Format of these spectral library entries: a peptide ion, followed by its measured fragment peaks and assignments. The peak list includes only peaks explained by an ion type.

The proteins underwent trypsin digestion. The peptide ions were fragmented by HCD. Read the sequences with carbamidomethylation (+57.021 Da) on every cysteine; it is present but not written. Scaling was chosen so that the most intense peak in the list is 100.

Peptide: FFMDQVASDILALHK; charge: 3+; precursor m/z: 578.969
147.113 12 y1+
200.140 8 QV-CO internal
201.124 20 DI-CO internal
228.134 4 QV internal
229.118 4 DI internal
244.093 37 DQ internal
247.075 14 MD internal
251.122 10 FM-CO internal
251.150 13 LH internal
266.161 26 y2-H2O+
267.149 100 a2+
279.116 7 FM internal
284.172 57 y2+
295.145 33 b2+
316.152 8 SDI internal
322.187 8 ALH internal
343.160 16 DQV internal
375.133 42 MDQ internal
394.144 8 FMD internal
397.256 22 y3+
435.272 7 LALH internal
468.293 38 y4+
474.202 4 MDQV internal
541.214 10 b4+
581.379 38 y5+
588.842 9 y11-H2O++
589.333 4 y11-NH3++
669.267 19 b5+
694.465 17 y6+
768.348 9 b6+
809.486 17 y7+
896.521 51 y8+
949.554 10 y9-H2O+
967.556 80 y9+
1066.630 24 y10+
P(correct): 99%

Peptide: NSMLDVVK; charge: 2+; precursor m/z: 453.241
147.113 66 y1+
174.087 48 a2+
202.082 27 b2+
246.181 42 y2+
316.097 5 b3-NH3+
328.187 27 LDV internal
345.250 30 y3+
360.159 34 MLD internal
447.193 9 SMLD internal
459.227 11 MLDV internal
460.279 51 y4+
573.361 100 y5+
704.399 50 y6+
791.431 25 y7+
P(correct): 99%

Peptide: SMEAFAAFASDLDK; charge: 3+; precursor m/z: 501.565
143.081 47 AA internal
147.113 21 y1+
173.092 7 EA-CO internal
191.085 35 a2+
191.118 35 AF-CO internal
201.087 15 EA internal
201.124 11 DL-CO internal
203.066 7 SD internal
219.080 18 b2+
219.113 32 AF internal
229.118 10 DL internal
233.095 4 ME-CO internal
244.130 7 y2-H2O+
256.093 10 ASD-H2O internal
261.090 10 ME internal
262.140 43 y2+
274.103 15 ASD internal
290.148 16 AFA internal
316.152 7 y6-NH3++
332.127 10 MEA internal
344.145 7 DLD internal
348.120 11 b3+
375.224 33 y3+
421.169 6 FASD internal
431.178 8 SDLD internal
548.217 16 b5-H2O+
559.269 4 y5-H2O+
566.226 7 b5+
577.282 81 y5+
619.252 11 b6-H2O+
630.310 9 y6-H2O+
637.271 8 b6+
648.320 100 y6+
690.289 6 b7-H2O+
777.375 3 y7-H2O+
795.389 44 y7+
866.426 19 y8+
937.466 9 y9+
P(correct): 99%

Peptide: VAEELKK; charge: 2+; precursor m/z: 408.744
143.118 44 a2+
147.112 17 y1+
171.113 30 b2+
173.092 4 AE-CO internal
201.087 9 AE internal
242.186 9 LK internal
259.093 6 EE internal
275.208 19 y2+
330.129 25 AEE internal
359.209 4 y6++
371.232 4 ELK internal
388.292 7 y3+
443.211 4 AEEL internal
517.337 17 y4+
646.376 65 y5+
717.414 100 y6+
P(correct): 99%